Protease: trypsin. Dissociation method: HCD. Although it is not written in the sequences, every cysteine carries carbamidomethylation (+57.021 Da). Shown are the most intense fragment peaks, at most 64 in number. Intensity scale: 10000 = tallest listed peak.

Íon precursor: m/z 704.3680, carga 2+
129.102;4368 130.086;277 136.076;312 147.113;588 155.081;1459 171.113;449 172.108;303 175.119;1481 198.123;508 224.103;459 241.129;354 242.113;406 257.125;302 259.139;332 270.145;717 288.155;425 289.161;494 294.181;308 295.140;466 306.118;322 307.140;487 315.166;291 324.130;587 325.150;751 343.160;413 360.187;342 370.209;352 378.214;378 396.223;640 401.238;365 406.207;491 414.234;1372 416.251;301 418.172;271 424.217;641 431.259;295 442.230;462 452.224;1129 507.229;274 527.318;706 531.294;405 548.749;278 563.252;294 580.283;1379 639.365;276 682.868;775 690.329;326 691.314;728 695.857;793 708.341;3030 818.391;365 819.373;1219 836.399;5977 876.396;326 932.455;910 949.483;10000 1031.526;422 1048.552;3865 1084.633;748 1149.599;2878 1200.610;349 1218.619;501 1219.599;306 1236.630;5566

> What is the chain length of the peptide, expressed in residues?
The peptide is 11 residues long.

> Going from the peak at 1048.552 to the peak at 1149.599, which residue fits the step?
The residue mass of threonine (T) is 101.048, which matches the gap of 101.047.

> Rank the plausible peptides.
(carb)-KSTVLQQQYNR
Match confidence: 99%

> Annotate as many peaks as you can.
y1 175.119
y2 289.161
y3 452.224
y4 580.283
y5 708.341
y6 836.399
y7 949.483
y8 1048.552
y9 1149.599
y10 1236.630
b1 172.108
b2 259.139
b3 360.187
y4-NH3 563.252
y5-NH3 691.314
y6-NH3 819.373
y7-NH3 932.455
y8-NH3 1031.526
y10-H2O 1218.619
y10-NH3 1219.599
b2-H2O 241.129
b2-NH3 242.113
b3-NH3 343.160
b4-NH3 442.230
precursor-NH3²⁺ 695.857
QQ internal 257.125
STV-H2O internal 270.145
STV internal 288.155
LQQ internal 370.209
STVL internal 401.238
Imm-Y 136.076

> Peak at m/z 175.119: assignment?
m/z 175.119 is labelled y1, which refers to the last residue (R), charge 1+.

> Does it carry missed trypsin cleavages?
1 left uncut: after K1.